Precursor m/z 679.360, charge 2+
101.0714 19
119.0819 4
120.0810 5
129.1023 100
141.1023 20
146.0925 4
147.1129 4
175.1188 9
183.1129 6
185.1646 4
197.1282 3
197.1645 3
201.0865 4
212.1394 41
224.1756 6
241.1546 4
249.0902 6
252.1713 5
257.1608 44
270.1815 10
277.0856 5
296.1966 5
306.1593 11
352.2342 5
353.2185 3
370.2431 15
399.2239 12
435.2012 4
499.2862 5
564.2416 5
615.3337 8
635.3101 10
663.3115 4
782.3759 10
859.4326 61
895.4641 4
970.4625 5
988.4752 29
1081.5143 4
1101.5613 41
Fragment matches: 175.1188 = y1, 197.1282 = int(PV), 257.1608 = b2, 296.1966 = int(PVV), 306.1593 = y2, 352.2342 = b3-H2O, 353.2185 = b3-NH3, 370.2431 = b3, 435.2012 = y3, 499.2862 = b4, 564.2416 = y4, 663.3115 = y5, 859.4326 = y7, 970.4625 = y8-H2O, 988.4752 = y8, 1101.5613 = y9
Sequence: AK(+57.02)IEPVVEEMR (0.50); else (+57.02)-AKIEPVVEEMR (0.35)
Same sequence; the site is what is uncertain.
Measured neutral mass: 1356.705 Da

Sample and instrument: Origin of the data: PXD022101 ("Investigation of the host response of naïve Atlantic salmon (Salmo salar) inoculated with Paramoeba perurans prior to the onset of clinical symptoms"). Taxonomy: Salmo salar. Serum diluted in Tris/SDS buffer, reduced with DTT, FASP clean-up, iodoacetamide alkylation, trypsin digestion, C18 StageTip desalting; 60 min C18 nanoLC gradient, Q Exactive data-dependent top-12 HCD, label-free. Sample details: material: blood serum. Enzyme: trypsin. MS instrument: Q Exactive | fragmentation: HCD.